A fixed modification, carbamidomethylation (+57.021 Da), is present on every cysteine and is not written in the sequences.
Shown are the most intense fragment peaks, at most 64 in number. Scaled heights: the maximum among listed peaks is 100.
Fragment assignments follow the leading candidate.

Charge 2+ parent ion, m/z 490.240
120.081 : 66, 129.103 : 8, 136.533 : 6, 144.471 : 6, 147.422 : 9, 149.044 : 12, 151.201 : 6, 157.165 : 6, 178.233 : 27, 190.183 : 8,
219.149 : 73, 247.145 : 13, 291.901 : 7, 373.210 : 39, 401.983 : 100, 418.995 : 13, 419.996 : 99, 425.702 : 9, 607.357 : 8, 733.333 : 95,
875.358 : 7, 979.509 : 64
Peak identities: 733.333 [y7], 247.145 [b2], 129.103 [y1-H2O], 219.149 [a2], 120.081 [Imm-F]
Best candidate: VFDIGDEGK
Confidence: uncertain, 60%

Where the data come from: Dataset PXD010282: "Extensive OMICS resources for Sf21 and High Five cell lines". Species in the dataset: Spodoptera frugiperda and Trichoplusia ni. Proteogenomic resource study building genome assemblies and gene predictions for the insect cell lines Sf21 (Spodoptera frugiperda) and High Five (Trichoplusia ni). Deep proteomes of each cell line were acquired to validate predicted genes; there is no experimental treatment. Sample conditions: strain: High Five; material: cells; extract: tryptic peptides, high pH reversed-phase prefractionated; method: MaxQuant Andromeda peak list, HCD FTMS. Digest: trypsin. Processing: isotope clusters collapsed and converted to charge 1; other peaks left as measured.